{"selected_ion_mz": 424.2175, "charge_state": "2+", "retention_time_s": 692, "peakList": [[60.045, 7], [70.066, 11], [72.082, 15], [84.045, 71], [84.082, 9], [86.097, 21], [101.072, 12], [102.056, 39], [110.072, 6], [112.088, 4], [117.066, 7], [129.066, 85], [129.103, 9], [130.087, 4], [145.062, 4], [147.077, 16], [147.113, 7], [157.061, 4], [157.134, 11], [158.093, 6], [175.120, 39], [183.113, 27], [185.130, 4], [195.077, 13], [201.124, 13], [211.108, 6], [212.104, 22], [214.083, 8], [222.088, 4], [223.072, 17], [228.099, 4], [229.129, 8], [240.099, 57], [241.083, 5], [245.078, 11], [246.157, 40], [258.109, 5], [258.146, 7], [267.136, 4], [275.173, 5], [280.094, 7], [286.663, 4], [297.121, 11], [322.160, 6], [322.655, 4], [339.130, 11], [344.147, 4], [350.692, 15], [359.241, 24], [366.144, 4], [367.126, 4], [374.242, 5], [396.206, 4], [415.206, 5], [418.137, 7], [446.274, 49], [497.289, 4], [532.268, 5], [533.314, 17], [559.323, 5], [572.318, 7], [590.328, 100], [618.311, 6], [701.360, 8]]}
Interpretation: EQGSSLAR
How sure: confident
Theoretical neutral mass: 846.4195 Da; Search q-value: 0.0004; Protein match: Carbamoyl phosphate synthase arginine-specific small chain (FUG_LOCUS187934, A0A2H3FYK6); Location: 186-193; Order taken from the database: E1-Q2, G3-S4
Explained peaks:
60.045 → immonium S
84.045 → immonium E-H2O
86.097 → immonium L/I
101.072 → immonium Q
102.056 → a1
112.088 → immonium R-NH3
117.066 → int(GS-CO)
145.062 → int(GS)
157.134 → int(LA-CO)
158.093 → y1-NH3
175.120 → y1
183.113 → int(SL-H2O)
185.130 → int(LA)
201.124 → int(SL)
229.129 → y2-NH3
240.099 → b2-H2O
241.083 → b2-NH3
246.157 → y2
258.109 → b2
286.663 → y6-H2O++
297.121 → b3-H2O
350.692 → y7-H2O++
359.241 → y3
446.274 → y4
572.318 → y6-H2O
590.328 → y6
701.360 → y7-NH3

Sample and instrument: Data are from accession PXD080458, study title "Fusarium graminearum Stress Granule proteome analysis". The sample is from Fusarium graminearum. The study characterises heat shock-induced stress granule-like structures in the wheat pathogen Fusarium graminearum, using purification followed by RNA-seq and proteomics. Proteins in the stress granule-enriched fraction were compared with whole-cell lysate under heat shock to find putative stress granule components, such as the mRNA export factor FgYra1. Digestion of the proteins employed trypsin. Measured on Q Exactive.